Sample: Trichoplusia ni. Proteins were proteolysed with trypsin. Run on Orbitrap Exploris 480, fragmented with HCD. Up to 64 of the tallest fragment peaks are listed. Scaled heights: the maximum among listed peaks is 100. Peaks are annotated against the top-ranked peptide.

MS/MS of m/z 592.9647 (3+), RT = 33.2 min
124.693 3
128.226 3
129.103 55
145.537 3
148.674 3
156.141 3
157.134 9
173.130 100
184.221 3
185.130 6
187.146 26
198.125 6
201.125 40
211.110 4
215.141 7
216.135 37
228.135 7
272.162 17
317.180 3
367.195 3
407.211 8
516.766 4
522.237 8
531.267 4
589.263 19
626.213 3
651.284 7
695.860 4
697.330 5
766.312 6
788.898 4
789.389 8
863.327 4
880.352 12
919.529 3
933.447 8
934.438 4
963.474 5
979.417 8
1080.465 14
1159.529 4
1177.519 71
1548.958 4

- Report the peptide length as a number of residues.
  The peptide has 16 residues.

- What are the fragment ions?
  [(157.13, "internal-LA-CO"), (173.13, "a2"), (185.13, "internal-LA"), (198.13, "internal-SK-H2O"), (201.13, "b2"), (216.14, "internal-SK"), (272.16, "b3"), (407.21, "y3"), (522.24, "y4"), (589.26, "y10++"), (651.28, "y5"), (766.31, "y6"), (788.90, "y14++"), (863.33, "y7-NH3"), (880.35, "y7"), (979.42, "y8"), (1080.47, "y9"), (1159.53, "y10-H2O"), (1177.52, "y10")]

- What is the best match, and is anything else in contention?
  SLAISKPTVNDEDMTR - confident, 99%

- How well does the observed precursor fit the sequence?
  The calculated m/z equals 592.9647; accordingly, the error equals -0.1 ppm.

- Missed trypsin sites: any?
  No, none.

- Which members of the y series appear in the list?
  y3, y4, y5, y6, y7, y8, y9, y10 and y14.

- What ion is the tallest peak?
  m/z 173.130 is a2: the first 2 residues (SL), charge 1+, minus CO.